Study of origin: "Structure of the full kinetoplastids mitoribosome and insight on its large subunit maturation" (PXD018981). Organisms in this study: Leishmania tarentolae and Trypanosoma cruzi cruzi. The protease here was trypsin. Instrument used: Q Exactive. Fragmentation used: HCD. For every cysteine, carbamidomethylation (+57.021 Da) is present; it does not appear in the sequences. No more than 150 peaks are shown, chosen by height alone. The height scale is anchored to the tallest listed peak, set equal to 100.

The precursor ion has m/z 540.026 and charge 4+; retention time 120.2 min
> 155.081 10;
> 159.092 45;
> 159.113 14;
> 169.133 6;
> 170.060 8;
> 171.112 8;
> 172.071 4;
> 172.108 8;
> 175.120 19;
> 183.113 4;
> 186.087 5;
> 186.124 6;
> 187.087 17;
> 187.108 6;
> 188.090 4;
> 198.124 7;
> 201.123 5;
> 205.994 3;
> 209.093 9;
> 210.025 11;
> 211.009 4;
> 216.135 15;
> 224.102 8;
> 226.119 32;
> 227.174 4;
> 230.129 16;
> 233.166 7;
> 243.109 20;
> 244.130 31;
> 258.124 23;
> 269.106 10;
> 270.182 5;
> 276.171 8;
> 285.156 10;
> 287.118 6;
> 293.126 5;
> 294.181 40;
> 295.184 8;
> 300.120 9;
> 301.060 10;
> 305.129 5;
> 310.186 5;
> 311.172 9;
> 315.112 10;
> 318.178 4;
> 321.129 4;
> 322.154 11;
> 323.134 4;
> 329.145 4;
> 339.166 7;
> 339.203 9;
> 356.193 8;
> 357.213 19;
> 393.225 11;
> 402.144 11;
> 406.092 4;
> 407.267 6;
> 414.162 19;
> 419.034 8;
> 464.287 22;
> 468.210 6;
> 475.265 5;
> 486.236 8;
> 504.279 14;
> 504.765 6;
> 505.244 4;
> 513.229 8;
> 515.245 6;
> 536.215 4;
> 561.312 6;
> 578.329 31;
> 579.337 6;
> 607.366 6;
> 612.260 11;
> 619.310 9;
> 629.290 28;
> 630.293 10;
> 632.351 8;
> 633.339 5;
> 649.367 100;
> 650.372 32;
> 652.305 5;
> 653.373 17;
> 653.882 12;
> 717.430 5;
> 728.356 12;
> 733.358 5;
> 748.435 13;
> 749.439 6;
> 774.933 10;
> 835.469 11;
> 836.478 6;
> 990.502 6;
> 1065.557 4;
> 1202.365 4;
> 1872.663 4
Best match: DKIFDNKFPGCSVANGLFK - 99%
PTMs: only the fixed ones | Molecular formula: C98H149N25O28S | Monoisotopic mass: 2156.0725 Da | From protein: Uncharacterized protein (LtaPh_2702300, A0A640KIW7) | Position in protein: 51-69 | Organism: Leishmania tarentolae | Observed mass: 2156.075 Da
Matched peaks:
* 216.14 = a2
* 226.12 = b2-H2O
* 243.11 = internal-ANG
* 244.13 = b2
* 276.17 = y2-H2O
* 285.16 = internal-VAN
* 294.18 = y2
* 295.18 = y2 13C
* 315.11 = internal-PGC
* 339.20 = b3-H2O
* 356.19 = internal-ANGL
* 357.21 = b3
* 402.14 = internal-PGCS
* 407.27 = y3
* 464.29 = y4
* 504.28 = b4
* 504.77 = b8++
* 505.24 = internal-FDNK
* 561.31 = y5-NH3
* 578.33 = y5
* 579.34 = y5 13C
* 619.31 = b5
* 632.35 = y6-NH3
* 649.37 = y6
* 650.37 = y6 13C
* 733.36 = b6
* 748.44 = y7
* 749.44 = y7 13C
* 835.47 = y8
* 836.48 = y8 13C
* 990.50 = b8-H2O